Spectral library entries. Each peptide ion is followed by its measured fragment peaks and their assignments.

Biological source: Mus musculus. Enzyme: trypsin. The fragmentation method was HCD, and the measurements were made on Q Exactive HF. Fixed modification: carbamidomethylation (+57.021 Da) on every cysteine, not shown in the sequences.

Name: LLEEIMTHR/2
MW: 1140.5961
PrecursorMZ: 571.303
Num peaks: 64
120.080 17
129.102 28
130.086 10
136.075 22
143.118 3
147.112 18
158.092 10 y1-17
159.091 3
169.133 3
171.112 8
175.118 62 y1
181.060 10
185.091 4
199.107 3
199.180 100 a2
200.139 8
201.122 3
207.112 3
211.141 3
213.086 3
214.117 3
215.138 18 int(LE-28)
216.097 8
223.622 6
227.102 6
227.174 44 b2
231.097 5 int(EE-28)
241.081 3 int(EE-18)
243.076 3
243.132 18 int(LE)
244.165 3
259.091 15 int(EE)
271.138 9
271.173 3
272.171 6
295.151 6 y2-17
298.138 8
310.177 3
312.178 14 y2
345.222 16
354.165 3 int(LEE-18)
356.218 7 b3
367.196 11
372.176 15 int(LEE)
373.206 7
397.203 7
413.224 22 y3
449.213 6 y7-18^2+
469.277 6
480.279 4
485.260 3 b4
544.263 43 y4
551.315 3
553.307 3
554.289 9
657.348 38 y5
768.379 4 y6-18
786.387 38 y6
897.424 13 y7-18
898.414 7 y7-17
915.430 91 y7
927.447 10
1028.499 14
1029.526 3
Chance of being right: 99%

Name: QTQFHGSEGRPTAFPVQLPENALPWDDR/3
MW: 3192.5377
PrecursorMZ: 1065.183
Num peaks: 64
138.055 5
175.118 34 y1
185.091 7
197.128 6 int(PV)
204.086 6
212.102 8 b2-18
227.102 5 int(PE)
230.112 8 b2
272.170 8
290.145 54 y2
323.133 7
325.186 16 int(PVQ)
340.161 11 b3-18
341.144 13 b3-17
358.172 9 b3
412.181 5 int(PENA)
487.229 10 b4-18
525.265 6 int(PENAL)
597.275 9
606.783 7 y10^2+
624.286 4 b5-18
625.271 12 b5-17
642.298 8 b5
682.299 5 b6-17
688.301 41 y5
690.817 6 b13-17^2+
699.322 5 b6
764.350 17 b14-17^2+
772.862 10 b14^2+
801.386 10 y6
812.882 6 b15-17^2+
862.411 10 b16-17^2+
870.921 6 b16^2+
871.422 7 b16^2+ 13C
925.947 7 b17-18^2+
926.440 24 b17-17^2+
934.956 8 b17^2+
935.451 11 b17^2+ 13C
982.488 6 b18-18^2+
982.986 12 b18-17^2+
986.459 12 y8
991.492 7 b18^2+
991.991 11 b18^2+ 13C
1053.507 6
1059.178 10 parent-18^3+
1059.510 35 parent-17^3+
1115.505 6 y9
1140.077 8 y20^2+
1212.559 100 y10
1227.596 5
1248.120 5 y22^2+
1276.630 25 y23^2+
1325.652 18 y11
1345.155 12 y24^2+
1346.141 11
1418.720 8
1419.191 9
1436.679 6 y12-17
1453.686 11 y12
1527.682 7 b14-17
1528.674 7 b14-17 13C
1544.723 9 b14
1552.770 5 y13
1649.824 10 y14
Chance of being right: 99%